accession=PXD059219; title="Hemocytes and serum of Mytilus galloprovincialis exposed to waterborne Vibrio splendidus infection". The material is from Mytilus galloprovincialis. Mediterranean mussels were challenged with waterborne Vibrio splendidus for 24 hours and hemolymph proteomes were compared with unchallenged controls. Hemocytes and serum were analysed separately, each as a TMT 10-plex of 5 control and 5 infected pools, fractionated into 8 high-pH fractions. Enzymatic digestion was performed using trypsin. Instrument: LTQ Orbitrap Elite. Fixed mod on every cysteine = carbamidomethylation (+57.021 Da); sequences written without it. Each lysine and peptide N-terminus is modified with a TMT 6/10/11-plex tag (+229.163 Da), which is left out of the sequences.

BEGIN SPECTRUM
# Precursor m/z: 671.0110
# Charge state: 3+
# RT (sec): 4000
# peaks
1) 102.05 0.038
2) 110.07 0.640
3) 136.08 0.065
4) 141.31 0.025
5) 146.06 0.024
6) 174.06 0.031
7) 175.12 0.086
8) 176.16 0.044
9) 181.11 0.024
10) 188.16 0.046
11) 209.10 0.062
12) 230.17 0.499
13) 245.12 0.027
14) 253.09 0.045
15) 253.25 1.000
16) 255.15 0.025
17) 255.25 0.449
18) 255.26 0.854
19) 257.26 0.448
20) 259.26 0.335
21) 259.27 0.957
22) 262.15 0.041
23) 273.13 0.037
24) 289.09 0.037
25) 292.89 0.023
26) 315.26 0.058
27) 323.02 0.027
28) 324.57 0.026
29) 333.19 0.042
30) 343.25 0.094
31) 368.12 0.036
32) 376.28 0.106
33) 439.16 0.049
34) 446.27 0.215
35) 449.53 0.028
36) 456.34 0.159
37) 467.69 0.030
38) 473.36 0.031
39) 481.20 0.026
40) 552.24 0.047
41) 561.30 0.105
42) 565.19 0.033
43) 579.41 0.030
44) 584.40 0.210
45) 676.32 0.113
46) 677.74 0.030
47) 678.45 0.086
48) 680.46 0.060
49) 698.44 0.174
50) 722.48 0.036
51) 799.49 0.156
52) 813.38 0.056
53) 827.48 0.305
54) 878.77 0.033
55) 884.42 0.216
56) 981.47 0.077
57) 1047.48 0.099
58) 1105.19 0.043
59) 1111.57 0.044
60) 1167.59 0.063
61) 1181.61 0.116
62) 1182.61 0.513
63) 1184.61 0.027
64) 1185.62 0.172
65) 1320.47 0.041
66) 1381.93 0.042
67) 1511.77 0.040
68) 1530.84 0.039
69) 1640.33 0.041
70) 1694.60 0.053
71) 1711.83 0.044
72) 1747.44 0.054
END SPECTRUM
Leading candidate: LIQNEHYAHDDIASR (99%)
Chemical formula: C84[13C]4H136N25[15N]O28
Theoretical neutral mass: 2010.0122 Da
Error: -0.5 ppm
Source protein: Spectrin alpha (MGAL_10B045158, A0A8B6D810)
Location: 536-550
Organism: Mytilus galloprovincialis
Peaks accounted for:
| m/z | ion |
|---|---|
| 102.05 | immonium E |
| 110.07 | immonium H |
| 136.08 | immonium Y |
| 175.12 | y1 |
| 230.17 | whole tag |
| 245.12 | y2-NH3 |
| 262.15 | y2 |
| 315.26 | a1 |
| 333.19 | y3 |
| 343.25 | b1 |
| 368.12 | int. HDD |
| 439.16 | int. AHDD |
| 446.27 | y4 |
| 456.34 | b2 |
| 481.20 | int. HDDI |
| 561.30 | y5 |
| 584.40 | b3 |
| 676.32 | y6 |
| 698.44 | b4 |
| 799.49 | a5 |
| 813.38 | y7 |
| 827.48 | b5 |
| 884.42 | y8 |
| 1047.48 | y9 |
| 1181.61 | b8-NH3 |